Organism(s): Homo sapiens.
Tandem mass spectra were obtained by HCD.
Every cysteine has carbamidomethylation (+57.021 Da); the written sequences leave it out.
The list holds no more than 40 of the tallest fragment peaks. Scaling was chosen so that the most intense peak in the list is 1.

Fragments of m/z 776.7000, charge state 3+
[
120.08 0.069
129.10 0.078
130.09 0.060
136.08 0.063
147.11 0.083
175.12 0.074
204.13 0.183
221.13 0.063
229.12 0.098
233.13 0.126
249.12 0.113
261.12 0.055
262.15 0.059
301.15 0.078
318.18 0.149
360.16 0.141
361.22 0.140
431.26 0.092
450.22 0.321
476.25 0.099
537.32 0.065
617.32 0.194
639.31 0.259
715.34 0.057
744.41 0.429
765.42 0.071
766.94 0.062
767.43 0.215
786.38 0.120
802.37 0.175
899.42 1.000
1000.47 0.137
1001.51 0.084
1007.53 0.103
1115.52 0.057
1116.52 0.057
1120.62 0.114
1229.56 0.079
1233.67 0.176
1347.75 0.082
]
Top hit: IDMLQNALAENDTPYYDVSR
ID confidence: very high, 99%
Not ruled out: nothing close
PTMs: none | Monoisotopic mass: 2327.0740 Da | Backbone bonds with an ion: 13 of 19 | Protein's organism: Homo sapiens | Observed mass: 2327.078 Da | Residues whose order the peaks leave open: I1-D2, L4-N6, L8-N11
Ions assigned:
ion	m/z
imm Y	136.08
y1	175.12
b2	229.12
internal PY-CO	233.13
internal PY	261.12
y2	262.15
b3	360.16
y3	361.22
y7++	450.22
y4	476.25
y5	639.31
b6	715.34
b7	786.38
y6	802.37
y7	899.42
y8	1000.47
y9	1115.52
y9 isotope	1116.52